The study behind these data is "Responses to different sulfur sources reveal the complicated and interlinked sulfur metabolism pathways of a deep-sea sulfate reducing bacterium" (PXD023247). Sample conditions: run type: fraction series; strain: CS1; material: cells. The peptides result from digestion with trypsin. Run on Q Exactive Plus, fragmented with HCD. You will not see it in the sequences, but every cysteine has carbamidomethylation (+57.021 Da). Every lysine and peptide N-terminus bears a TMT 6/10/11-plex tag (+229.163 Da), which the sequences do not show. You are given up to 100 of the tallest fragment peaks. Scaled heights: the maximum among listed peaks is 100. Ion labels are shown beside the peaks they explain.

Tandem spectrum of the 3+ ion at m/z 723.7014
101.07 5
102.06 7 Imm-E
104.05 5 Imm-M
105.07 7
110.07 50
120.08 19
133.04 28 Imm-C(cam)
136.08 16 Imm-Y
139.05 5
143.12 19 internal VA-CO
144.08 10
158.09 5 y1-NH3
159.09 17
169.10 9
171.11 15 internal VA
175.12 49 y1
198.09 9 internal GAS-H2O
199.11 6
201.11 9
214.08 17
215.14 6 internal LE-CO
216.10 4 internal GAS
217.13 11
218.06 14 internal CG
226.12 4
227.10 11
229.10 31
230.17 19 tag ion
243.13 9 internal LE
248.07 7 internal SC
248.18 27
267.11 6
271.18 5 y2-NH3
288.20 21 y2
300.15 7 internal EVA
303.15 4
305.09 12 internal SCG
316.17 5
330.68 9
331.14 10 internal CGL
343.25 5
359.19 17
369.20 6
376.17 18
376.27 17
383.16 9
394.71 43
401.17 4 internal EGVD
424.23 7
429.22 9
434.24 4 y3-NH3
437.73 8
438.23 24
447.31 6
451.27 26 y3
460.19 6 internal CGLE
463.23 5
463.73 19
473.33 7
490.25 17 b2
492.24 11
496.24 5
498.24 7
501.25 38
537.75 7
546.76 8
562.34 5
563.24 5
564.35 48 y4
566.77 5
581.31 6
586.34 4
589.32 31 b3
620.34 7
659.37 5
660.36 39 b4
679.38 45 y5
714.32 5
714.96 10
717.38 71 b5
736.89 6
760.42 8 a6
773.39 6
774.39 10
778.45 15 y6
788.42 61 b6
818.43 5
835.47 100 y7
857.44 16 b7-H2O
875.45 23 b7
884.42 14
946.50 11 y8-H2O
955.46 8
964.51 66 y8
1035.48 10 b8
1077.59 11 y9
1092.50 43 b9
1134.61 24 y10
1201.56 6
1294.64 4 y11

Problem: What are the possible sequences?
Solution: MEVAGASCGLEGVDLYIR
Confidence: firm, 99%

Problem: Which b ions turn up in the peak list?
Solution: b2, b3, b4, b5, b6, b7, b8 and b9.

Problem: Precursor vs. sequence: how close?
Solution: The deviation from the calculated m/z of 723.7009 is +0.7 ppm.

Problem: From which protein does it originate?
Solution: TetR/AcrR family transcriptional regulator (E8L03_10475, A0ABX6NH03), residues 75 to 92 (other genes whose proteins hold it: 1).

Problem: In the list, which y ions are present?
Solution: y1, y2, y3, y4, y5, y6, y7, y8, y9, y10 and y11.